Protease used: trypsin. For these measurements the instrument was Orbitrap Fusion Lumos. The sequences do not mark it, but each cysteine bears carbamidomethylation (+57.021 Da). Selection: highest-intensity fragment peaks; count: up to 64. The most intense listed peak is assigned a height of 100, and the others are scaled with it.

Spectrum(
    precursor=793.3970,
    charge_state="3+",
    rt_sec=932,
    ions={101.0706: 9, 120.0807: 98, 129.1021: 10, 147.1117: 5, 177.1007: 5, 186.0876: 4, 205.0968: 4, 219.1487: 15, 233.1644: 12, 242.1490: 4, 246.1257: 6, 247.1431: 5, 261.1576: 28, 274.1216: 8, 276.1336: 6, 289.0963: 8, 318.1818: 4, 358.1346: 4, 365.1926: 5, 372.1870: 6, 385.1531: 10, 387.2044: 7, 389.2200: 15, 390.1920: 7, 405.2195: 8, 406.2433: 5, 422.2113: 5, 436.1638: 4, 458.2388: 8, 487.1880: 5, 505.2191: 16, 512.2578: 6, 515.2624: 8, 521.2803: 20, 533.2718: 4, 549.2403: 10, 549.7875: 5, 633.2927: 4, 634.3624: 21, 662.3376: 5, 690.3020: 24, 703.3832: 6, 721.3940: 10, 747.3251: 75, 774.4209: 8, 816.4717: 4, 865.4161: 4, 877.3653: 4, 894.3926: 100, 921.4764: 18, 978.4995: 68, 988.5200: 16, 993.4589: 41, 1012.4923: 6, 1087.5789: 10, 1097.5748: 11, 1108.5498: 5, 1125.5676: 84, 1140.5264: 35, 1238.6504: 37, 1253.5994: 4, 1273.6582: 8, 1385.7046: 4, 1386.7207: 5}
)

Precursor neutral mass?
A neutral mass of 2377.169 Da follows from (m/z − 1.00728) × 3.

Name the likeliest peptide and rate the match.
{"INHGVLSAEGFLFVFGGQDENK": 0.99}

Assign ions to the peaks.
101.0706 → immonium Q
120.0807 → immonium F
129.1021 → y1-H2O
147.1117 → y1
177.1007 → int(GF-CO)
186.0876 → int(GQ)
205.0968 → int(GF)
219.1487 → int(FV-CO)
247.1431 → int(FV)
261.1576 → y2
318.1818 → int(GFL)
358.1346 → int(GGQD)
365.1926 → b3
372.1870 → y3-H2O
390.1920 → y3
422.2113 → b4
505.2191 → y4
521.2803 → b5
633.2927 → y5
634.3624 → b6
690.3020 → y6
703.3832 → b7-H2O
721.3940 → b7
747.3251 → y7
774.4209 → b8-H2O
877.3653 → y8-NH3
894.3926 → y8
921.4764 → b9
978.4995 → b10
993.4589 → y9
1097.5748 → a11
1108.5498 → b11-NH3
1125.5676 → b11
1140.5264 → y10
1238.6504 → b12
1253.5994 → y11
1385.7046 → b13
Likely also present: QLAWVGDGVWVSIR, charge 2, m/z 793.43; its peaks: b2 242.1490, y7 816.4717, y9 988.5200, y10 1087.5789, y11 1273.6582